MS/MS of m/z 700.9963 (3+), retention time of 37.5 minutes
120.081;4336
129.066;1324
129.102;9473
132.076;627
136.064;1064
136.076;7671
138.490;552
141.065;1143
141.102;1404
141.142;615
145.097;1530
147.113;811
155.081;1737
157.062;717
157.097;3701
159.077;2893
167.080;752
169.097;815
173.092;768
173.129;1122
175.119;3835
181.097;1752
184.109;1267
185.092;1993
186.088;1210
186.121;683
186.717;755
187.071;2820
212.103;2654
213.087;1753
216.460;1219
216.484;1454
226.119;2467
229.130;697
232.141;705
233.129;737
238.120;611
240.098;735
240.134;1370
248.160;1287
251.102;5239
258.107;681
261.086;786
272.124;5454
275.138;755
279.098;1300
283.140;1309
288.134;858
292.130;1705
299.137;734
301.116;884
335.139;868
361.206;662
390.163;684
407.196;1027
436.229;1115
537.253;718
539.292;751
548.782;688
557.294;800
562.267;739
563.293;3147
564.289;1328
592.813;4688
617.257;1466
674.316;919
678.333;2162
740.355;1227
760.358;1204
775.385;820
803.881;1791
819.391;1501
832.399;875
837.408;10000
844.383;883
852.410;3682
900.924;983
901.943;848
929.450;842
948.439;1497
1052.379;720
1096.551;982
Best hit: DANPPSYGDAPPAREPYAGR 0.99
Monoisotopic mass: 2099.9661 Da
Precursor error: +0.5 ppm
Share of listed intensity explained: 28%
Order not fixed by the main ion series: D1-A2, S6-D9, P11-E15, P16-A18
Labelled peaks:
mz,ion
136.076,Y immonium
159.077,a_2
175.119,y_1
187.071,b_2
232.141,y_2
283.140,int ANP
292.130,int YAG
301.116,b_3
390.163,int EPY
548.782,y_10-NH3(2+)
557.294,y_10(2+)
563.293,y_5
592.813,y_11(2+)
617.257,int PPSYGD
803.881,y_15(2+)
852.410,y_16(2+)
1096.551,y_10-NH3

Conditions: Trypsin shaving of 1e9 conidia for 5 min at 37 C, filtered, acidified, dried; nanoLC (C18, 90 min gradient) on Q Exactive HF, Top15 DDA, positive mode. Digestion: trypsin. Analysis was carried out on Q Exactive HF.